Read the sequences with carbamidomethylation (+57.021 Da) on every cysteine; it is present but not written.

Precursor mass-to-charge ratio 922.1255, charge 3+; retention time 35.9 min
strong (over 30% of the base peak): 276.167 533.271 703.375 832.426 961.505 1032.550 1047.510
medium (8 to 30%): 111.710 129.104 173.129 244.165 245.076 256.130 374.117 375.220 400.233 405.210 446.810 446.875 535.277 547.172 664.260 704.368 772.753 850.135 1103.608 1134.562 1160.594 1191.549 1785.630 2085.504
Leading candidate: SLQPLEHGVAAGPASGTGSSQEGLQETR
Posterior probability: 90%
Other contenders: -
PTMs: none
Formula: C114H186N36O44
Monoisotopic mass: 2763.3424 Da
Error: +4.4 ppm
Cleavages seen: 10 of 27
Protein match: Ubiquitin carboxyl-terminal hydrolase MINDY-2 (MINDY2, Q8NBR6)
Taxon: Homo sapiens
Observed mass: 2763.355 Da
Ions assigned: 703.375 [y6+]; 832.426 [y7+]; 961.505 [b9+]; 276.167 [y2+]; 533.271 [y4+]; 1032.550 [b10+]; 1047.510 [y9+]; 173.129 [a2+]; 405.210 [y3+]; 1191.549 [y11+]; 1160.594 [b12+]; 256.130 [internal-PAS]

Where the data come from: Sample organism: Homo sapiens. Fragmentation was done with HCD.